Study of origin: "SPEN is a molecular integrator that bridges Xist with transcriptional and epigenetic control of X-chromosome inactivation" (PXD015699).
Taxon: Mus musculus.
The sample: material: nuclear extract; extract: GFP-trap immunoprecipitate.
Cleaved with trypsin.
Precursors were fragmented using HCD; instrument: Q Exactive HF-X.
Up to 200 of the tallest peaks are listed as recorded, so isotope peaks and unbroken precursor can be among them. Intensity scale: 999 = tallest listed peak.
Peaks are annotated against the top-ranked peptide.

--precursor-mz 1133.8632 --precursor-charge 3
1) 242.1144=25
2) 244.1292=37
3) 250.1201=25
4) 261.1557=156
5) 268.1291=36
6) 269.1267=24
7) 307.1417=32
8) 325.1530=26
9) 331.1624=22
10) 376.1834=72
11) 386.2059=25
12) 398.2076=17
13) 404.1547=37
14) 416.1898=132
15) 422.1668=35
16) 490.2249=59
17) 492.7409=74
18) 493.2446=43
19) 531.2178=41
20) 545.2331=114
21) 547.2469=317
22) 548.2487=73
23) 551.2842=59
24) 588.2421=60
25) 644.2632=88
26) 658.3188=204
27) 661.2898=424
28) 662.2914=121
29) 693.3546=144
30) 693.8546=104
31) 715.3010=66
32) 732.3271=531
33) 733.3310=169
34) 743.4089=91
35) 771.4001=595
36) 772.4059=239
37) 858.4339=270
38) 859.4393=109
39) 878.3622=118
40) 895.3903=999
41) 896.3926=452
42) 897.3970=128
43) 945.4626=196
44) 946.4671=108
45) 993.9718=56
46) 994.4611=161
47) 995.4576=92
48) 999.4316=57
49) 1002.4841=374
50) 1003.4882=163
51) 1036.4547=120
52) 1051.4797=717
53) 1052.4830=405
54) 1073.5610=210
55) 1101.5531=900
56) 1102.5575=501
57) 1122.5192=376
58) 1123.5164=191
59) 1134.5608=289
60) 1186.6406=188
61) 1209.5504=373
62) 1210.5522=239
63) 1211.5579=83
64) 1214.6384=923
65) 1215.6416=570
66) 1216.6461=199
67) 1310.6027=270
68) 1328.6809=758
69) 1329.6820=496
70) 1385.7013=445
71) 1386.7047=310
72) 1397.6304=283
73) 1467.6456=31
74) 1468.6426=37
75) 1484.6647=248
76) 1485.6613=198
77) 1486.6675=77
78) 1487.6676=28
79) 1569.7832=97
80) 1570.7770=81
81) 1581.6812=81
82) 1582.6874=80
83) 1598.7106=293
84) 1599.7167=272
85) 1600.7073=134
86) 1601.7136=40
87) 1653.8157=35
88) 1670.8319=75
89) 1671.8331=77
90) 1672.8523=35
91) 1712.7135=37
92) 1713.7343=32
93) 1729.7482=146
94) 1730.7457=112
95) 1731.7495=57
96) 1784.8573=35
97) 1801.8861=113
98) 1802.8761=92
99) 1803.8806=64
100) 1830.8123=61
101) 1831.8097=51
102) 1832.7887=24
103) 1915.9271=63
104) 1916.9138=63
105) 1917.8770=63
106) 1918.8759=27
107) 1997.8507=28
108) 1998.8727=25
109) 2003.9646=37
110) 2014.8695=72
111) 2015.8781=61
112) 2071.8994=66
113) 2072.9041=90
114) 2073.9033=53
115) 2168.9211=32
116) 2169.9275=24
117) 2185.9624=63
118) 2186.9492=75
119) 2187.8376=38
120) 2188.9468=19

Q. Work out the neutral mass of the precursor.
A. Applying (m/z − 1.00728) × 3 yields 3398.568 Da.

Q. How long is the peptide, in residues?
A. Its length is 34 residues.

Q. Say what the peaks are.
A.
y2 +NK	261.1557
y3 +D	376.1834
y4 +N	490.2249
y5 +G	547.2469
y6 +N	661.2898
y7 +A	732.3271
y8 +Y	895.3903
y9 +V	994.4611
y10 +G	1051.4797
y11 +A	1122.5192
y12 +S	1209.5504
y13 +T	1310.6027
y14 +S	1397.6304
y15 +S	1484.6647
y16 +N	1598.7106
y17 +M	1729.7482
y20 +PST	2014.8695
y21 +G	2071.8994
y21^2+	1036.4547
y22 +N	2185.9624
b4	416.1898
b5 +E	545.2331
b6 +L	658.3188
b7 +L	771.4001
b7^2+	386.2059
b8 +S	858.4339
b9 +S	945.4626
b10 +G	1002.4841
b11 +V	1101.5531
b11^2+	551.2842
b12 +I	1214.6384
b13 +N	1328.6809
b14 +G	1385.7013
b14^2+	693.3546
b16 +PS	1569.7832
b17 +T	1670.8319
b18 +M	1801.8861
b19 +N	1915.9271
y2-NH3	244.1292
y6-NH3	644.2632
y7-NH3	715.3010
y8-NH3	878.3622
y15-NH3	1467.6456
y16-NH3	1581.6812
y17-NH3	1712.7135
y20-NH3	1997.8507
y20-NH3^2+	999.4316
y22-NH3	2168.9211
b10-H2O^2+	492.7409
b17-NH3	1653.8157
b18-NH3	1784.8573
a7	743.4089
a11	1073.5610
a12	1186.6406
int GPS	242.1144
int NGP	269.1267
int SSGV	331.1624
b10-H2O^2+ iso1	493.2446
y5 iso1	548.2487
y6 iso1	662.2914
b14^2+ iso1	693.8546
y7 iso1	733.3310
b7 iso1	772.4059
b8 iso1	859.4393
y8 iso1	896.3926
y8 iso2	897.3970
b9 iso1	946.4671
y9 iso1	995.4576
b10 iso1	1003.4882
y10 iso1	1052.4830
b11 iso1	1102.5575
y11 iso1	1123.5164
y12 iso1	1210.5522
y12 iso2	1211.5579
b12 iso1	1215.6416
b12 iso2	1216.6461
b13 iso1	1329.6820
b14 iso1	1386.7047
y15-NH3 iso1	1468.6426
y15 iso1	1485.6613
y15 iso2	1486.6675
y15 iso3	1487.6676
b16 iso1	1570.7770
y16-NH3 iso1	1582.6874
y16 iso1	1599.7167
y16 iso2	1600.7073
y16 iso3	1601.7136
b17 iso1	1671.8331
y17 iso1	1730.7457
y17 iso2	1731.7495
b18 iso1	1802.8761
b18 iso2	1803.8806
y20 iso1	2015.8781
y21 iso1	2072.9041
y21 iso2	2073.9033
y22-NH3 iso1	2169.9275
y22 iso1	2186.9492

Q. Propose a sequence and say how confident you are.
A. RGSDELLSSGVINGPSTMNSSTSAGVYANGNDNK
Estimated confidence: very strong, 99%

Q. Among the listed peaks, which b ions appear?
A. b4, b5, b6, b7, b8, b9, b10, b11, b12, b13, b14, b16, b17, b18 and b19.

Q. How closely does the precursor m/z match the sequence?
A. The error is +1.0 ppm relative to the theoretical m/z of 1133.8621.

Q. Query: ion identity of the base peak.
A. The peak at m/z 895.3903 is y8: the last 8 residues (YANGNDNK), charge 1+.